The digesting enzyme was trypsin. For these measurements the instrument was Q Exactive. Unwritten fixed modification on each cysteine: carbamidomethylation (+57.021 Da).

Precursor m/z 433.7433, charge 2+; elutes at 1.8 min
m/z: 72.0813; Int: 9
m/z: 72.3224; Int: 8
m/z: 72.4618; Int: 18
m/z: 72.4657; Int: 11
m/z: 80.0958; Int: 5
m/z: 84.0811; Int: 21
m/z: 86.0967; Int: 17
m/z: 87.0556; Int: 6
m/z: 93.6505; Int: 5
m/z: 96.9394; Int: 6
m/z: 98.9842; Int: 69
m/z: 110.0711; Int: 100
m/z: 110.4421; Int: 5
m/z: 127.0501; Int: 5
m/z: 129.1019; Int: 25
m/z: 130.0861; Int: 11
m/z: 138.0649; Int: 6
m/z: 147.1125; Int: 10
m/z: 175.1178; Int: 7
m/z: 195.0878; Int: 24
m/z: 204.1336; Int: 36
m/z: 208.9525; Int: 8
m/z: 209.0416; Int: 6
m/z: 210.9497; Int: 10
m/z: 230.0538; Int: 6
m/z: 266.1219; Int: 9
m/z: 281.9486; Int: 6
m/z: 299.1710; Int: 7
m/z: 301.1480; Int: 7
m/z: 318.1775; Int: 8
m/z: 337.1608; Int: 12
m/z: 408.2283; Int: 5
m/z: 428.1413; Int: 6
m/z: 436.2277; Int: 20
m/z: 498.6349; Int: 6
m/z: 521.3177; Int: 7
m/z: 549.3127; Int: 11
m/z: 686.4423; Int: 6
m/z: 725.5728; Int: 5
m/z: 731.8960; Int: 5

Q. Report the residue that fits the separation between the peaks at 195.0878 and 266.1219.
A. Peak-to-peak difference 71.0341; matches alanine (A), residue mass 71.0371.

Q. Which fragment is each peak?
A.
y1	147.1125
y2	204.1336
y3	318.1775
b2	195.0878
b3	266.1219
b4	337.1608
b5	436.2277
b6	549.3127
y1-H2O	129.1019
y1-NH3	130.0861
y3-NH3	301.1480
a6	521.3177
GAAV internal	299.1710
immonium V	72.0813
immonium K-NH3	84.0811
immonium L/I	86.0967
immonium N	87.0556
immonium H	110.0711

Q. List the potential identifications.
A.
1) HGAAVLNGK, probability 0.99